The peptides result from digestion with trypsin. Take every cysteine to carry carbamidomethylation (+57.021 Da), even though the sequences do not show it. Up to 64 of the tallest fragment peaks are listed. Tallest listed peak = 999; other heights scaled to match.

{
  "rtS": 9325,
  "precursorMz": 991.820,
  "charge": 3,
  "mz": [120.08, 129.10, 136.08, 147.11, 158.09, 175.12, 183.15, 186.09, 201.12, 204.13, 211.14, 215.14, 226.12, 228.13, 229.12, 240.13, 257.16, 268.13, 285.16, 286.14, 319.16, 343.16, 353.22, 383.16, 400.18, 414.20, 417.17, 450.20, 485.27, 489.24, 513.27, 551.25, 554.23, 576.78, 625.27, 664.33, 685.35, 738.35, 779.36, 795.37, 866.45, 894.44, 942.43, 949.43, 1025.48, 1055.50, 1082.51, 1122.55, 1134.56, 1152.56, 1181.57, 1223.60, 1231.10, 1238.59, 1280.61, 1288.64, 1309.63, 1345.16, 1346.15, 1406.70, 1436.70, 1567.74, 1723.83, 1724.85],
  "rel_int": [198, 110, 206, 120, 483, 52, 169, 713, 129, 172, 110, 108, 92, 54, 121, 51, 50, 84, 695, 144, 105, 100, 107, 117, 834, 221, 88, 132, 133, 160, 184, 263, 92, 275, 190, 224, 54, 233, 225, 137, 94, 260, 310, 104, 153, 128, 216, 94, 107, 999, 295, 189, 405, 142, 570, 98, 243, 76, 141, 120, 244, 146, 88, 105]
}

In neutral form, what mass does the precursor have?
2972.438 Da, found by subtracting 1.00728 from the m/z and multiplying the difference by 3.

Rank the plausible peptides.
  NAVDIPGFDHALGVMGVGAPLYDLTMDGK (99%)

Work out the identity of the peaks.
y10 (1152.56), b4 (400.18), b2 (186.09), b3 (285.16), y12 (1280.61), a2 (158.09), y24++ (1231.10), y8 (942.43), y10++ (576.78), y5 (551.25), y14 (1436.70), y7 (779.36), y6 (664.33), immonium Y (136.08), immonium F (120.08), int. PGFDHA (625.27), y11 (1223.60), b5 (513.27), y2 (204.13), int. IP-CO (183.15), int. PLYD (489.24), y15 (1567.74), int. AVD (286.14), a5 (485.27), y4 (450.20), int. DI-CO (201.12), y9 (1055.50), int. DI (229.12), y1 (147.11), b14 (1406.70), b4-NH3 (383.16), y1-H2O (129.10), int. IP (211.14), int. LT (215.14), y10-H2O (1134.56), y3 (319.16), y17 isotope (1724.85), int. GAP (226.12), int. PGFDH (554.23), int. PGFD (417.17), y17 (1723.83), b3-NH3 (268.13), y26++ (1345.16), int. VGA (228.13), a3 (257.16)

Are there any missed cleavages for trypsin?
There are none.